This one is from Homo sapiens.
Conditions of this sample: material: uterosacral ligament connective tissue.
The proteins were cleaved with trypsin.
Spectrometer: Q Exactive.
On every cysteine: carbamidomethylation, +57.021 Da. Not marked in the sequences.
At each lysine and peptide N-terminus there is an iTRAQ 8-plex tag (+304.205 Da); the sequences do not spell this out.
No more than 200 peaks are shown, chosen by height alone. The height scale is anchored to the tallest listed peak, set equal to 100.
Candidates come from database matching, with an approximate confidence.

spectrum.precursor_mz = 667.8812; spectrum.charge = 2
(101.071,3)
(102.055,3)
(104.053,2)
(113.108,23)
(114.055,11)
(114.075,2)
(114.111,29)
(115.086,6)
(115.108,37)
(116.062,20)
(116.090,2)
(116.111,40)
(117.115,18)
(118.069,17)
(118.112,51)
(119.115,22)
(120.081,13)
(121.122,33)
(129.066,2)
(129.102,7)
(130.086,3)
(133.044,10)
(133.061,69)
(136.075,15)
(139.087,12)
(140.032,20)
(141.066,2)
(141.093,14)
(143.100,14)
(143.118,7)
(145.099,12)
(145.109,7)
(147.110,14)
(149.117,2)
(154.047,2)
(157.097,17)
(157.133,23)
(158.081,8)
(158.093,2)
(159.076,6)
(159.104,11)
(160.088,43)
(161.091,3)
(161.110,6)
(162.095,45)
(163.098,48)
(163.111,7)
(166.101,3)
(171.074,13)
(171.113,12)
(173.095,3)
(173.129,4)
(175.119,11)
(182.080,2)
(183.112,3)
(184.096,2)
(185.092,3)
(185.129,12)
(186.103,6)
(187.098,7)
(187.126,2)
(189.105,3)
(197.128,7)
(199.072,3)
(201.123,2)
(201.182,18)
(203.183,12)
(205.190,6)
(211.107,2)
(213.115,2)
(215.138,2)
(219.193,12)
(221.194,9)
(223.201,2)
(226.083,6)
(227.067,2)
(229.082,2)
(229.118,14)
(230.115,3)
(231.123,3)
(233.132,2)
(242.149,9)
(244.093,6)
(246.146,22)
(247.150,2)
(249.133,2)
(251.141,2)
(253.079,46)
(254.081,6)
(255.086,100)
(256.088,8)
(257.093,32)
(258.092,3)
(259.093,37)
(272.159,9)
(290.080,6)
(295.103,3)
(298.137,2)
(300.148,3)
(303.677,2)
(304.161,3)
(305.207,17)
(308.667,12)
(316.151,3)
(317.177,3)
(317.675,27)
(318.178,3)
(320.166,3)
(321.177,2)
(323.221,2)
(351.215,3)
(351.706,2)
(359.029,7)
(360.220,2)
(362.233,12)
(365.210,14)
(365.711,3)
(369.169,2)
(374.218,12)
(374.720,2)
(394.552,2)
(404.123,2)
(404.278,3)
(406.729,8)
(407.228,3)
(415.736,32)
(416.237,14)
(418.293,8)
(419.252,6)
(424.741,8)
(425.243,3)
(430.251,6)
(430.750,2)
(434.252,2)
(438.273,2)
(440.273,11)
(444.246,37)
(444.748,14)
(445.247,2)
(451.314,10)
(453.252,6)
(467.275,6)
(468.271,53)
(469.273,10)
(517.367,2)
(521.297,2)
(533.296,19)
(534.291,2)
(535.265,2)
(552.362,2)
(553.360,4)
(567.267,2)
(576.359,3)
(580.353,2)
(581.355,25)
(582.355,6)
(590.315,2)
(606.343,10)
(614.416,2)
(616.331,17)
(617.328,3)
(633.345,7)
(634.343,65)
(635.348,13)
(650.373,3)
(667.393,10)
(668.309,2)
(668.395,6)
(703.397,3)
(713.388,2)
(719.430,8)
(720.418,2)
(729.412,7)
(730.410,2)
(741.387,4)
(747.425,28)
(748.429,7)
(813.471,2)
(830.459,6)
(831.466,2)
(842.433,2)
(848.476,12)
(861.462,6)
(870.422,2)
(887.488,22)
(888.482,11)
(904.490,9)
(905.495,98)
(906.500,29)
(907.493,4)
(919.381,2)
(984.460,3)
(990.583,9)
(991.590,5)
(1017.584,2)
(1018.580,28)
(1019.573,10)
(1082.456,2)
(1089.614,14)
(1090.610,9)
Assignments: 905.495 b7; 133.061 y1; 634.343 b4; 118.112 reporter; 116.111 reporter; 115.108 reporter; 121.122 reporter; 906.500 b7 isotope; 114.111 reporter; 1018.580 b8; 747.425 b5; 113.108 reporter; 887.488 b7-H2O; 246.146 y2; 119.115 reporter; 533.296 b3; 117.115 reporter; 616.331 b4-H2O; 229.118 y2-NH3; 1089.614 b9; 635.348 b4 isotope; 848.476 b6; 362.233 b1; 990.583 a8; 242.149 internal GLA; 1090.610 b9 isotope; 272.159 internal LTG; 719.430 a5; 729.412 b5-H2O; 748.429 b5 isotope; 830.459 b6-H2O; 419.252 b2; 991.590 a8 isotope; 317.177 y3; 247.150 y2 isotope; 831.466 b6-H2O isotope; 730.410 b5-H2O isotope
ID: GGNTLTGLALN (confidence 99%)
Formula: C50[13C]7H99N16[15N]O19
Monoisotopic mass: 1333.7508 Da
Precursor mass error: -2.2 ppm
Explained intensity: 36%
Bonds covered: 10 of 10
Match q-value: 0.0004
From protein: Collagen alpha-1(XIV) chain (COL14A1, Q05707)
Location: 232-242
Species: Homo sapiens
Observed mass: 1333.748 Da
Peptide ends: one end was not made by the enzyme